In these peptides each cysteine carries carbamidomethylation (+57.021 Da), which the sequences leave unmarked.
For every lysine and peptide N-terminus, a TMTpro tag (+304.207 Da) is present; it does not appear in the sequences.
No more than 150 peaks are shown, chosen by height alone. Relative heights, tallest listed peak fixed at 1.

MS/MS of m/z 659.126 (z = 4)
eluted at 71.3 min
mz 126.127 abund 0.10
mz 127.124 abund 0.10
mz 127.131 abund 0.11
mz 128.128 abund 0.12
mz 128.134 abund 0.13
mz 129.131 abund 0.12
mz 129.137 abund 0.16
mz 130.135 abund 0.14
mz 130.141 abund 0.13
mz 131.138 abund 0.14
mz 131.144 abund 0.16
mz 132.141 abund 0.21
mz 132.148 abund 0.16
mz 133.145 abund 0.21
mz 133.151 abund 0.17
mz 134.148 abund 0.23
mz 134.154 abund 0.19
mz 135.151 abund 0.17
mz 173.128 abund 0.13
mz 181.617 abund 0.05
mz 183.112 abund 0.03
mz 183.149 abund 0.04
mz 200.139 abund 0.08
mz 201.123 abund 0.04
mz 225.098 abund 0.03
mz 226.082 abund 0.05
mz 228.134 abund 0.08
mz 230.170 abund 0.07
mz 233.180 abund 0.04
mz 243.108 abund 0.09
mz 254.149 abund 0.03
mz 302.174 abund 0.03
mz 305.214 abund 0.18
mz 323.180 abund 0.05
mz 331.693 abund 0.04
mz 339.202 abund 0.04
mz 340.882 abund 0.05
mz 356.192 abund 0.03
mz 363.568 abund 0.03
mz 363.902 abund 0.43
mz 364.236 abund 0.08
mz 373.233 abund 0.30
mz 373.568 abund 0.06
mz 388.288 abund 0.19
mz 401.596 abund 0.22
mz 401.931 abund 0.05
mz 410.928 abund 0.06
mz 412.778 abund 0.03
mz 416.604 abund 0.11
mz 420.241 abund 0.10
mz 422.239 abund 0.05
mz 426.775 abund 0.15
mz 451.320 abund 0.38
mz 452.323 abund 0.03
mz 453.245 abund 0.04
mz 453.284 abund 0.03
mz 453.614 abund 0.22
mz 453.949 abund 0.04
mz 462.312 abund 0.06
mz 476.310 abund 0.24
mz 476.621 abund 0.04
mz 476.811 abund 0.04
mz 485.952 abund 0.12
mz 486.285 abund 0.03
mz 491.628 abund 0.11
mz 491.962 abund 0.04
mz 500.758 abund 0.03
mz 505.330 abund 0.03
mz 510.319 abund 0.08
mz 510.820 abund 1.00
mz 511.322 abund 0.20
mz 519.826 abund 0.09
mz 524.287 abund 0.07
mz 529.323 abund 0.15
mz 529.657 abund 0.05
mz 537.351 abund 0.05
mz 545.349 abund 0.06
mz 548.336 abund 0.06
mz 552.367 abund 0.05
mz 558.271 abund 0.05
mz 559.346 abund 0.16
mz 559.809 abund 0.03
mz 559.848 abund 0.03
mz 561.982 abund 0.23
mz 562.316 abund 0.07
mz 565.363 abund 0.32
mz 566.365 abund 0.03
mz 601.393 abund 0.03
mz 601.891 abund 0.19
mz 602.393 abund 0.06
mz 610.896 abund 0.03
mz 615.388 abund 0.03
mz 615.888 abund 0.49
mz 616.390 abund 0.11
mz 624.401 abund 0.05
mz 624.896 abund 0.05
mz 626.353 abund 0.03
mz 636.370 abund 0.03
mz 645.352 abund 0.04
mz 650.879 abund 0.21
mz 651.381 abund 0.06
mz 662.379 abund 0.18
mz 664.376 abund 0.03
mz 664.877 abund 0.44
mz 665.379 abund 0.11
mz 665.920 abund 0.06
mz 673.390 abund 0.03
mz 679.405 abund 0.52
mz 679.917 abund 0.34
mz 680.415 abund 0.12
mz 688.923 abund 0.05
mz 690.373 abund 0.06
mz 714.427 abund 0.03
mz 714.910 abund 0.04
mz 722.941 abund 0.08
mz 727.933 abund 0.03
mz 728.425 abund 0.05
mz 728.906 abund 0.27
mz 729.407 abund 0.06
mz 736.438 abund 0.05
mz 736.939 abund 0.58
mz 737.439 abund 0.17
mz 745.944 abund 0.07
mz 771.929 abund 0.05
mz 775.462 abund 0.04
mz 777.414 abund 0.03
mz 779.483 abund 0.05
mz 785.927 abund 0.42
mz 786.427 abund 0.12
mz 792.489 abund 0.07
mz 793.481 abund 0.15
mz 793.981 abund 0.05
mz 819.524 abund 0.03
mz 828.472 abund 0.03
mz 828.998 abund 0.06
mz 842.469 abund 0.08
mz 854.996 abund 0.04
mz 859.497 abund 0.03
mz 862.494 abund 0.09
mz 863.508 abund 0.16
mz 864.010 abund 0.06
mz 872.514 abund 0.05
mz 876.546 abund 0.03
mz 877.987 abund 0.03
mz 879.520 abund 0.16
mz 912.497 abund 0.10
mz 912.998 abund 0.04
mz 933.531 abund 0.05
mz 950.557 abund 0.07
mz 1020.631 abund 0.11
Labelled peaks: 451.320 -> y1; 565.363 -> y2; 679.405 -> y3; 792.489 -> y4; 879.520 -> y5; 950.557 -> y6; 420.241 -> b1; 426.775 -> b2^2+; 476.310 -> b3^2+; 559.809 -> b4^2+; 664.877 -> b6^2+; 728.906 -> b7^2+; 785.927 -> b8^2+; 842.469 -> b9^2+; 877.987 -> b10^2+; 548.336 -> y2-17; 662.379 -> y3-17; 331.693 -> y3-17^2+; 775.462 -> y4-17; 862.494 -> y5-17; 933.531 -> y6-17; 1020.631 -> b4-98; 510.820 -> b4-98^2+; 559.346 -> b5-98^2+; 615.888 -> b6-98^2+; 679.917 -> b7-98^2+; 736.939 -> b8-98^2+; 777.414 -> b8-17^2+; 793.481 -> b9-98^2+; 828.998 -> b10-98^2+; 872.514 -> b11-98^2+; 912.497 -> b11-18^2+; 173.128 -> int. SI-28; 183.112 -> int. SI-18; 200.139 -> int. NL-28; 201.123 -> int. SI; 228.134 -> int. NL; 243.108 -> int. QN; 339.202 -> int. PLQ; 356.192 -> int. LQN; 453.245 -> int. PLQN; 305.214 -> cleaved tag; 126.127 -> tag reporter; 127.124 -> tag reporter; 127.131 -> tag reporter; 128.128 -> tag reporter; 128.134 -> tag reporter; 129.131 -> tag reporter; 129.137 -> tag reporter; 130.135 -> tag reporter; 130.141 -> tag reporter; 131.138 -> tag reporter; 131.144 -> tag reporter; 132.141 -> tag reporter; 132.148 -> tag reporter; 133.145 -> tag reporter; 133.151 -> tag reporter; 134.148 -> tag reporter; 134.154 -> tag reporter; 135.151 -> tag reporter; 452.323 -> y1 iso1; 476.811 -> b3^2+ iso1; 511.322 -> b4-98^2+ iso1; 559.848 -> b5-98^2+ iso1; 566.365 -> y2 iso1; 616.390 -> b6-98^2+ iso1; 665.379 -> b6^2+ iso1; 680.415 -> b7-98^2+ iso1; 729.407 -> b7^2+ iso1; 737.439 -> b8-98^2+ iso1; 786.427 -> b8^2+ iso1; 793.981 -> b9-98^2+ iso1; 912.998 -> b11-18^2+ iso1
Assignment: DKVS(ph)PLQNLASINNK [near certain]
Intensity explained: 67%
Cleavages seen: 13 of 14
Taxon: Homo sapiens
Observed mass: 2632.475 Da

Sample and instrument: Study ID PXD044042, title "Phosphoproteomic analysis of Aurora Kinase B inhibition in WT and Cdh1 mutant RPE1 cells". Source species: Homo sapiens. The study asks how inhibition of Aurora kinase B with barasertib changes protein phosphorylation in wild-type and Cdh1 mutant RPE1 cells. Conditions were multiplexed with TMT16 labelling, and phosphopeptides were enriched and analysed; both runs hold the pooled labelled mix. The sample: strain: RPE1; material: cells; tmt mix: wild type and Cdh1 mutant, barasertib and untreated. Enzymatic digestion was performed using trypsin. Mass spectrometer: Orbitrap Eclipse. Fragmentation method: HCD.